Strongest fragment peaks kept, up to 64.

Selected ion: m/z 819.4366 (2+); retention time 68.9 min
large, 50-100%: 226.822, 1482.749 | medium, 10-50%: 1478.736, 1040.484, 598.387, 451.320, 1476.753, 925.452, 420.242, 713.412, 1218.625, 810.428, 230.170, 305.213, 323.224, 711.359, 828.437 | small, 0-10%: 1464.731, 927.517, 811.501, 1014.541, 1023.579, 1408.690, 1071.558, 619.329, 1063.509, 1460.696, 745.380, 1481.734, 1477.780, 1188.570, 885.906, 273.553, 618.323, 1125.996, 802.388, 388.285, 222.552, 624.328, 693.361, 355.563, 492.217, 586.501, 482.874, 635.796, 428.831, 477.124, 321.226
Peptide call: (tmtpro)-DFGSVDN(deam)FK(tmtpro), probability 99%
PTMs: a TMTpro tag on the N-terminus, deamidation on N7 and a TMTpro tag on K9; Error: -0.4 ppm; Matched intensity: 41%; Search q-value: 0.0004; Measured neutral mass: 1636.859 Da; Order not shown by the fragments: none
Ions assigned:
305.213  intact tag
420.242  b1
451.320  y1
598.387  y2
624.328  b3
711.359  b4
713.412  y3
810.428  b5
828.437  y4
925.452  b6
927.517  y5
1014.541  y6
1040.484  b7
1071.558  y7
1218.625  y8

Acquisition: Protease: trypsin. The spectra were recorded on Orbitrap Fusion Lumos.